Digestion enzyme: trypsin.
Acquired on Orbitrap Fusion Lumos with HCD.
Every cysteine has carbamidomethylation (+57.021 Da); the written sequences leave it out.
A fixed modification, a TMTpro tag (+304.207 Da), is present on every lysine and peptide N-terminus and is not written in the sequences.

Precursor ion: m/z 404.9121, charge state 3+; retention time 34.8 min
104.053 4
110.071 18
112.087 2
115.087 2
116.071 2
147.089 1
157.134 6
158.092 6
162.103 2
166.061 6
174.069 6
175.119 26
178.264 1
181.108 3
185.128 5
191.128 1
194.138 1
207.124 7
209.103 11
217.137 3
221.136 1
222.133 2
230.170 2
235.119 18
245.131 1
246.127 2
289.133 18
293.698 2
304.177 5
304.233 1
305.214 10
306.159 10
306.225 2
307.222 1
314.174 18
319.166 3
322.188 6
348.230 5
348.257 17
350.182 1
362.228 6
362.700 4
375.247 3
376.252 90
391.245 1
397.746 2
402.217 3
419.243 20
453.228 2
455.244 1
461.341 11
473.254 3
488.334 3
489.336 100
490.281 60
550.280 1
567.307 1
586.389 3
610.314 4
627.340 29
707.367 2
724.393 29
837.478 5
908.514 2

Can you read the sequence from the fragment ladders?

The uncharged mass of the precursor at m/z 404.9121 (3+) is 1211.714 Da.

y ladder from the C-terminus, baseline water + proton = 19.018:
y1 175.119: +156.101 = R
y2 306.159: +131.040 = M
y3 419.243: +113.084 = L/I
y4 490.281: +71.038 = A
y5 627.340: +137.059 = H
y6 724.393: +97.053 = P
y7 837.478: +113.085 = L/I
Spacing between the final y ion and MH+: 375.24 = A with the terminal +304.21

Here is the b series, read from the N-terminus and starting from a proton (1.007):
b1 376.252: +375.245 = A with the terminal +304.21
b2 489.336: +113.084 = L/I
b3 586.389: +97.053 = P

The peptide matched here is ALPHAIMR; its mass is calculated as 1211.713 Da. Caveat: nothing in these steps tells L from I.

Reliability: secure, 99%
Fragment ions:
m/z 175.119: y1
m/z 306.159: y2
m/z 419.243: y3
m/z 490.281: y4
m/z 627.340: y5
m/z 314.174: y5(2+)
m/z 724.393: y6
m/z 362.700: y6(2+)
m/z 837.478: y7
m/z 376.252: b1
m/z 489.336: b2
m/z 586.389: b3
m/z 362.228: b4(2+)
m/z 397.746: b5(2+)
m/z 158.092: y1-17
m/z 289.133: y2-17
m/z 402.217: y3-17
m/z 473.254: y4-17
m/z 610.314: y5-17
m/z 707.367: y6-17
m/z 348.257: a1
m/z 461.341: a2
m/z 157.134: internal-AI-28
m/z 181.108: internal-HA-28
m/z 185.128: internal-AI
m/z 207.124: internal-PH-28
m/z 209.103: internal-HA
m/z 217.137: internal-IM-28
m/z 235.119: internal-PH
m/z 245.131: internal-IM
m/z 322.188: internal-HAI
m/z 453.228: internal-HAIM
m/z 550.280: internal-PHAIM
m/z 104.053: imm M
m/z 110.071: imm H
m/z 112.087: imm R-17
m/z 305.214: tag ion